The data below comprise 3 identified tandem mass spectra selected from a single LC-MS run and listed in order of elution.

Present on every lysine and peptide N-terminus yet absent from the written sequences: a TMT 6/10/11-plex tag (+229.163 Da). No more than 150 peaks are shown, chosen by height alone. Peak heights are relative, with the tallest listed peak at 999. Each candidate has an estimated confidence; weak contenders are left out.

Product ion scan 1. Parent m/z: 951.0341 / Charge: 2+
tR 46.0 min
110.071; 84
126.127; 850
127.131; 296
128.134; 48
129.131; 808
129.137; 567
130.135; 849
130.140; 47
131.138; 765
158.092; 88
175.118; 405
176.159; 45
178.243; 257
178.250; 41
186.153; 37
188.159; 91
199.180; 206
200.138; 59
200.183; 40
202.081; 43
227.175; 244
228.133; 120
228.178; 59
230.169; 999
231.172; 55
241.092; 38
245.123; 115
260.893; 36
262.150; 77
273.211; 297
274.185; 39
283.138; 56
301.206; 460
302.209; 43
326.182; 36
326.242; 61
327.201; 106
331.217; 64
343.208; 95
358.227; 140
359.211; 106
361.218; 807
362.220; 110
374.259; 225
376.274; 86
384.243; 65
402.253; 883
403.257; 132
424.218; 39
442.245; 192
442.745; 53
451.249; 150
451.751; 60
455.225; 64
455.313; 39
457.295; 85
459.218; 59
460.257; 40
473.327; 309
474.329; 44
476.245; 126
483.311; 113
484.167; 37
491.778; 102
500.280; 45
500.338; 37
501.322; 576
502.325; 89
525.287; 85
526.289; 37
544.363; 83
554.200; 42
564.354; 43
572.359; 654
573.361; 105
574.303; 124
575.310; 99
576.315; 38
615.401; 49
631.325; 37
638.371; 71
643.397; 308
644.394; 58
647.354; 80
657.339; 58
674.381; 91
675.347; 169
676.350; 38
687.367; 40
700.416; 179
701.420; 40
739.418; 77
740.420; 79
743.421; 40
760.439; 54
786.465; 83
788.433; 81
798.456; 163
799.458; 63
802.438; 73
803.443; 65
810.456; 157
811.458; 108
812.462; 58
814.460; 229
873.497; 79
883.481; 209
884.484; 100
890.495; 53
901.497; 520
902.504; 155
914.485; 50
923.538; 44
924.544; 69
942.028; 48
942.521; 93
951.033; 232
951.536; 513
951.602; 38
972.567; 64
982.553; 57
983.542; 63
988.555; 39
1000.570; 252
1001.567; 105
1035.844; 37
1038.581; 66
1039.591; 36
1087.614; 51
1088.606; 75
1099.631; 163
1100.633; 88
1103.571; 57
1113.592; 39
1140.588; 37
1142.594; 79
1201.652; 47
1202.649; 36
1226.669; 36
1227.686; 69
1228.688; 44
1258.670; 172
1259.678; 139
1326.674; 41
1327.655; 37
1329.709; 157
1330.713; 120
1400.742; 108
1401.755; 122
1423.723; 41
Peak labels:
175.12	y1 +R
262.15	y2 +S
361.22	y3 +V
476.25	y4 +N(deam)
674.38	y6 +VV
802.44	y7 +Q
1087.61	y10 +SVV
1201.65	y11 +N
1258.67	y12 +G
1329.71	y13 +A
1400.74	y14 +A
301.21	b1 +A
402.25	b2 +T
501.32	b3 +V
572.36	b4 +A
643.40	b5 +A
700.42	b6 +G
814.46	b7 +N
901.50	b8 +S
1099.63	b10 +VV
1227.69	b11 +Q
158.09	y1-NH3
245.12	y2-NH3
343.21	y3-H2O
459.22	y4-NH3
384.24	b2-H2O
483.31	b3-H2O
883.48	b8-H2O
982.55	b9-H2O
983.54	b9-NH3
273.21	a1
374.26	a2
473.33	a3
544.36	a4
615.40	a5
786.47	a7
873.50	a8
942.03	parent-H2O 2+
942.52	parent-NH3 2+
951.03	parent 2+
200.14	internal VQ-CO
202.08	internal NS
228.13	internal VQ
327.20	internal VVQ
230.17	intact tag
126.13	tag reporter
127.13	tag reporter
128.13	tag reporter
129.13	tag reporter
129.14	tag reporter
130.14	tag reporter
130.14	tag reporter
131.14	tag reporter
231.17	intact tag 13C
302.21	b1 13C
362.22	y3 13C
403.26	b2 13C
474.33	a3 13C
502.33	b3 13C
573.36	b4 13C
644.39	b5 13C
701.42	b6 13C
803.44	y7 13C
884.48	b8-H2O 13C
902.50	b8 13C
951.54	parent 2+ 13C
1100.63	b10 13C
1202.65	y11 13C
1228.69	b11 13C
1259.68	y12 13C
1330.71	y13 13C
1401.76	y14 13C
Candidate sequences:
* ATVAAGNSVVQVVN(deam)VSR | 99%
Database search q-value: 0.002

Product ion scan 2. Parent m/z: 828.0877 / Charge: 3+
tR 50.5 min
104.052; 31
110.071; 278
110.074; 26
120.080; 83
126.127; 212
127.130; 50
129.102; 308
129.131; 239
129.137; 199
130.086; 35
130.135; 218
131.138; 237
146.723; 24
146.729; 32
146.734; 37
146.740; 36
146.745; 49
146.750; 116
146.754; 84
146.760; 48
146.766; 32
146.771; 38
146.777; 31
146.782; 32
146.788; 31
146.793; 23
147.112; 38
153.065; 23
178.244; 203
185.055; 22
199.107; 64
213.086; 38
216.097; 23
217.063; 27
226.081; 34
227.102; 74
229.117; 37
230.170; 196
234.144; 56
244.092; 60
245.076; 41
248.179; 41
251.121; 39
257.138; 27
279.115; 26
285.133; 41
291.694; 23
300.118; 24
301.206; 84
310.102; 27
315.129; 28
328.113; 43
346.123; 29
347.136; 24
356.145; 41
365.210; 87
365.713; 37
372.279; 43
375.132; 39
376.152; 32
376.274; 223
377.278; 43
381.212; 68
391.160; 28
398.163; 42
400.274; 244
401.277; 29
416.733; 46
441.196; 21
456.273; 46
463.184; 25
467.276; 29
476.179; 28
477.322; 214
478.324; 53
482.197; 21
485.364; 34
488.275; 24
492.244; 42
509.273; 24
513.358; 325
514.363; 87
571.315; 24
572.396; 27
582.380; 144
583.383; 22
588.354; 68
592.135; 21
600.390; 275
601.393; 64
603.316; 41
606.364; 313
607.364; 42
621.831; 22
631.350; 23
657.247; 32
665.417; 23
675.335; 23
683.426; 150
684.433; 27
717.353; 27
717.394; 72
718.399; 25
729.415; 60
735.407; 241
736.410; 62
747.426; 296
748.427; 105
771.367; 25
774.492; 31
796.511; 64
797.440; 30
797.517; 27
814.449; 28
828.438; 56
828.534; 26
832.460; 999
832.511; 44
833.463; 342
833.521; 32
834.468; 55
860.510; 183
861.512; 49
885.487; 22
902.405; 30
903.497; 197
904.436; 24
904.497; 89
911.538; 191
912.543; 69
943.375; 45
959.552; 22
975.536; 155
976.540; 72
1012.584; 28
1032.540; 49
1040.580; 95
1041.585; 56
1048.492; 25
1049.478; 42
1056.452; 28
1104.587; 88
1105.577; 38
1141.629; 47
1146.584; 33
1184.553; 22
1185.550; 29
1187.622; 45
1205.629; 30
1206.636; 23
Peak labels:
376.27	y1 +K
477.32	y2 +T
606.36	y3 +E
735.41	y4 +E
832.46	y5 +P
416.73	y5 2+
903.50	y6 +A
1032.54	y7 +E
1146.58	y8 +N
301.21	b1 +A
400.27	b2 +V
513.36	b3 +I
600.39	b4 +S
747.43	b5 +M(ox)
860.51	b6 +L
975.54	b7 +N(deam)
1104.59	b8 +E
1205.63	b9 +T
588.35	y3-H2O
717.39	y4-H2O
814.45	y5-H2O
885.49	y6-H2O
582.38	b4-H2O
683.43	b5-CH4SO
729.42	b5-H2O
796.51	b6-CH4SO
911.54	b7-CH4SO
1040.58	b8-CH4SO
1141.63	b9-CH4SO
1187.62	b9-H2O
372.28	a2
485.36	a3
572.40	a4
832.51	a6
199.11	internal PE-CO
216.10	internal NE-CO
226.08	internal NE-H2O
227.10	internal PE
229.12	internal LN(deam)
244.09	internal NE
245.08	internal N(deam)E
315.13	internal NEA
328.11	internal N(deam)ET-H2O
346.12	internal N(deam)ET
347.14	internal TMN
356.15	internal PEE
375.13	internal MNE
376.15	internal M(ox)LN(deam)
463.18	internal SM(ox)LN(deam)
476.18	internal ETMN
104.05	immonium M
230.17	intact tag
126.13	tag reporter
127.13	tag reporter
129.13	tag reporter
129.14	tag reporter
130.14	tag reporter
131.14	tag reporter
377.28	y1 13C
401.28	b2 13C
478.32	y2 13C
514.36	b3 13C
583.38	b4-H2O 13C
601.39	b4 13C
607.36	y3 13C
684.43	b5-CH4SO 13C
718.40	y4-H2O 13C
736.41	y4 13C
748.43	b5 13C
797.52	b6-CH4SO 13C
833.46	y5 13C
833.52	a6 13C
834.47	y5 13C2
861.51	b6 13C
904.50	y6 13C
912.54	b7-CH4SO 13C
976.54	b7 13C
1041.59	b8-CH4SO 13C
1105.58	b8 13C
1206.64	b9 13C
Candidate sequences:
* AVISM(ox)LN(deam)ETMNEAPEETK | 90%
Organism: Mus musculus

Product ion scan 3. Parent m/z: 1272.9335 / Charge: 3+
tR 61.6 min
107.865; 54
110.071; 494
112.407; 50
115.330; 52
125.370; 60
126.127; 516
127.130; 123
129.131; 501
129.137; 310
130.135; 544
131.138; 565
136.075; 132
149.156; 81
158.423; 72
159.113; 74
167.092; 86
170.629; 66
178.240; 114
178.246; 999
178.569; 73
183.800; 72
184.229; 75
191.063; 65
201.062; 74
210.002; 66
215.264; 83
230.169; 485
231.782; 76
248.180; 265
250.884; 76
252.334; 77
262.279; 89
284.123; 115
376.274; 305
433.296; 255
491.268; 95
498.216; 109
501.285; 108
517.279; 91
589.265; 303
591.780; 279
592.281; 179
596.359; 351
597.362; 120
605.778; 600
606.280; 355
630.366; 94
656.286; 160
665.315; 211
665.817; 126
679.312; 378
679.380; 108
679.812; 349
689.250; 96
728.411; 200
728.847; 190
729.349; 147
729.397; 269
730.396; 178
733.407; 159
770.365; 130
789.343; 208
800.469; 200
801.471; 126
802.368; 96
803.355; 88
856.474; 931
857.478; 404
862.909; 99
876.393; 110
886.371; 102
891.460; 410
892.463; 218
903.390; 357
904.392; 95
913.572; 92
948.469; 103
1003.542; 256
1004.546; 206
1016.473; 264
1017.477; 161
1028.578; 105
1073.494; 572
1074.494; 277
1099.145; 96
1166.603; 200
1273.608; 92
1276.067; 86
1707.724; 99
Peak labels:
376.27	y1 +K
433.30	y2 +G
596.36	y3 +Y
856.47	y5 +PY
1003.54	y6 +F
1166.60	y7 +Y
589.27	b3 +DED
789.34	b5 +AE
903.39	b6 +N
1016.47	b7 +L
1073.49	b8 +G
605.78	b9 2+ +H
679.31	b10 2+ +F
728.85	b11 2+ +V
802.37	b12 2+ +M(ox)
284.12	internal PAN(deam)
110.07	immonium H
136.08	immonium Y
230.17	intact tag
126.13	tag reporter
127.13	tag reporter
129.13	tag reporter
129.14	tag reporter
130.14	tag reporter
131.14	tag reporter
597.36	y3 13C
606.28	b9 2+ 13C
679.81	b10 2+ 13C
729.35	b11 2+ 13C
857.48	y5 13C
904.39	b6 13C
1004.55	y6 13C
1017.48	b7 13C
1074.49	b8 13C
Candidate sequences:
* DEDAENLGHFVM(ox)FPAN(deam)GSIDLMYFPYYGK via the M+1 peak | 85%
Organism: Mus musculus

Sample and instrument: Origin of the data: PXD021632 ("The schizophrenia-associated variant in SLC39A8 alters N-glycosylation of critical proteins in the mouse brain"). The sample was obtained from Mus musculus. Recorded for this sample: material: cerebral cortex; time: adult; extract: N-glycopeptides (HILIC and multi-lectin enrichment, PNGase F deglycosylated); fraction: 9. Protease for the digest: trypsin. MS/MS on Orbitrap Fusion Lumos, fragmentation by HCD.